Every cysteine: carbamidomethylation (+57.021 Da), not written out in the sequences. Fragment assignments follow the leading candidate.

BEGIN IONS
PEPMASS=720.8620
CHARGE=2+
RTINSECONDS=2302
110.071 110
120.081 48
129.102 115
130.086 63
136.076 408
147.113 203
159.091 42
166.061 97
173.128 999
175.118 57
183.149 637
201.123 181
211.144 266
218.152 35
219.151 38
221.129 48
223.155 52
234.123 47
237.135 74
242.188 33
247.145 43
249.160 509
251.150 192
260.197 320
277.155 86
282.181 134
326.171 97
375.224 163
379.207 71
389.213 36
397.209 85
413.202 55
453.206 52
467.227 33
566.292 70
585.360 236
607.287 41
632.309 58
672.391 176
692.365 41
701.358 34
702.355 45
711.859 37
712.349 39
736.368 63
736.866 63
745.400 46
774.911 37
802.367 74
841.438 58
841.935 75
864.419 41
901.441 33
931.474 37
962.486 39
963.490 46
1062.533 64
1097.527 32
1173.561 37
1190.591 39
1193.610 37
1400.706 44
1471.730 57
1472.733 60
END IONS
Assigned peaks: 147.11 [y1] | 389.21 [y3] | 632.31 [y5] | 745.40 [y6] | 931.47 [y7] | 1062.53 [y8] | 1190.59 [y9] | 251.15 [b2] | 379.21 [b3] | 129.10 [y1-H2O] | 130.09 [y1-NH3] | 1173.56 [y9-NH3] | 223.16 [a2] | 711.86 [parent-H2O²⁺] | 712.35 [parent-NH3²⁺] | 110.07 [imm H] | 159.09 [imm W]
Candidates, best first:
* LHQMWLGWNQK	secure, 99%
Mods: none
Formula: C67H97N19O15S
Theoretical neutral mass: 1439.7132 Da
Bonds covered: 7 of 10
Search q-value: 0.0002
Source protein: Perilipin (PLIN3, Q3SX32)
Precursor neutral mass: 1439.709 Da
Stretches of unproven order: L1-H2, G7-W8, N9-Q10

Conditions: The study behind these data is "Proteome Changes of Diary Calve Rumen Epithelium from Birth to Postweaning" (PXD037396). The sample is from Bos taurus. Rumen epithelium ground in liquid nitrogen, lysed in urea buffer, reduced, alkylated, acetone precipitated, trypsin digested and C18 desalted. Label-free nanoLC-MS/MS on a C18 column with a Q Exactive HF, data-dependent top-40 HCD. The sample: strain: Holstein; material: rumen epithelium. The proteins underwent trypsin digestion. Precursors were fragmented using HCD; instrument: Q Exactive HF.